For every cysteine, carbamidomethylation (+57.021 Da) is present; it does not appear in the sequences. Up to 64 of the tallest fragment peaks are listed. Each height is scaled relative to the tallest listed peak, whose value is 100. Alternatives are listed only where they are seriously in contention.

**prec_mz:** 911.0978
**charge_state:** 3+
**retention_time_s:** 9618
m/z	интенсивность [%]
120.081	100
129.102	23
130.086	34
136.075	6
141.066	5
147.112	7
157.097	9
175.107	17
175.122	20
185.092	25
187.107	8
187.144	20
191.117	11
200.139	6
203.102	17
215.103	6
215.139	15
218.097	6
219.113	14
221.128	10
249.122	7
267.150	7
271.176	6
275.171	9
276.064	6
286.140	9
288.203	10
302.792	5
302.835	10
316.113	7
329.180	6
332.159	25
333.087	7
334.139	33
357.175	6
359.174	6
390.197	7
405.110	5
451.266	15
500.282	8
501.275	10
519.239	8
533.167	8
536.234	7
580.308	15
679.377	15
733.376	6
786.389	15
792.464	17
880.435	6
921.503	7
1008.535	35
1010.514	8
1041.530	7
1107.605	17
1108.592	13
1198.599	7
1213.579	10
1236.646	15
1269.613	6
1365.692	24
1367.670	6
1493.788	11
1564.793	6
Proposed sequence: TTFADVAGCDEAKEEVSELVEYLR [99%]
Modifications: only the fixed ones
Theoretical neutral mass: 2730.2694 Da
Mass error: +0.8 ppm
Matched intensity: 63%
Species: Proteus mirabilis
Order not fixed by the main ion series: F3-D5, V6-A12, L23-R24
Ion assignments:
Imm-F	120.081
Imm-Y	136.075
a2	175.107
b2-H2O	185.092
VS internal	187.107
FA-CO internal	191.117
AK internal	200.139
b2	203.102
DV internal	215.103
FA internal	219.113
TF-CO internal	221.128
TF internal	249.122
y2-NH3	271.176
CD internal	276.064
ADV internal	286.140
y2	288.203
DEA internal	316.113
EAK internal	329.180
b3-H2O	332.159
GCD internal	333.087
FAD internal	334.139
ADVA internal	357.175
CDE internal	405.110
y3	451.266
b5	536.234
y4	580.308
y5	679.377
y6	792.464
y7	921.503
y8	1008.535
y9	1107.605
y10	1236.646
y11	1365.692
y12	1493.788

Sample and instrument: The study covers Candida albicans and Proteus mirabilis HI4320. Recorded for this sample: strain: HI4320; medium: KBM cell culture medium; treatment: none (unconditioned medium); time: 5 h. The digesting enzyme was trypsin. Which instrument? Q Exactive HF.